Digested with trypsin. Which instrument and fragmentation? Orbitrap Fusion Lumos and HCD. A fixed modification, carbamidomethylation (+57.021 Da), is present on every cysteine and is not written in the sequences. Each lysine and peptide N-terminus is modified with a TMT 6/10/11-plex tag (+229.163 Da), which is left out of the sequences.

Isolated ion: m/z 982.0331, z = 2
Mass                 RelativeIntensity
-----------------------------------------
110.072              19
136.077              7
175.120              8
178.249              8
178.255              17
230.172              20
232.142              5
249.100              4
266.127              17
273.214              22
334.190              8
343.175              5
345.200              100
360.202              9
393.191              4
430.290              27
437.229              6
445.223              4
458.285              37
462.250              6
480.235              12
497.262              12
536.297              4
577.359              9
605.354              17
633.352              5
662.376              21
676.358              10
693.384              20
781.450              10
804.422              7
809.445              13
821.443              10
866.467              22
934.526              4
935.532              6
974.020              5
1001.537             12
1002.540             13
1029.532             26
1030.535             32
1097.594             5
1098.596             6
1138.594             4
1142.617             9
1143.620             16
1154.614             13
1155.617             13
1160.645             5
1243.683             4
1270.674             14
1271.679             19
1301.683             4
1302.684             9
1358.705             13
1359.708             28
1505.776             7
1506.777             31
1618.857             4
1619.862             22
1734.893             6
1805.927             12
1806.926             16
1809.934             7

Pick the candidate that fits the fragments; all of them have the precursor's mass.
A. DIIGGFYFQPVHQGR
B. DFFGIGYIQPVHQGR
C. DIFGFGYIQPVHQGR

(C)
b and y ions that find a matching peak: 13 for A, 16 for B and 22 for C.

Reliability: 99%
Peak labels:
- y1+, 175.120
- y2+, 232.142
- y3+, 360.202
- y4+, 497.262
- y6+, 693.384
- y7+, 821.443
- y8+, 934.526
- y9+, 1097.594
- y10+, 1154.614
- y11+, 1301.683
- y12+, 1358.705
- y13+, 1505.776
- y14+, 1618.857
- b1+, 345.200
- b2+, 458.285
- b3+, 605.354
- b4+, 662.376
- b5+, 809.445
- b6+, 866.467
- b7+, 1029.532
- b8+, 1142.617
- b9+, 1270.674
- y3-NH3+, 343.175
- y4-NH3+, 480.235
- y6-NH3+, 676.358
- y7-NH3+, 804.422
- a2+, 430.290
- a3+, 577.359
- a5+, 781.450
- a7+, 1001.537
- int(HQ), 266.127
- int(PVH), 334.190
- int(QPVH), 462.250
- imm H, 110.072
- imm Y, 136.077
- intact tag, 230.172
- a7+ isotope, 1002.540
- b7+ isotope, 1030.535
- y9+ isotope, 1098.596
- y10+ isotope, 1155.617
- b9+ isotope, 1271.679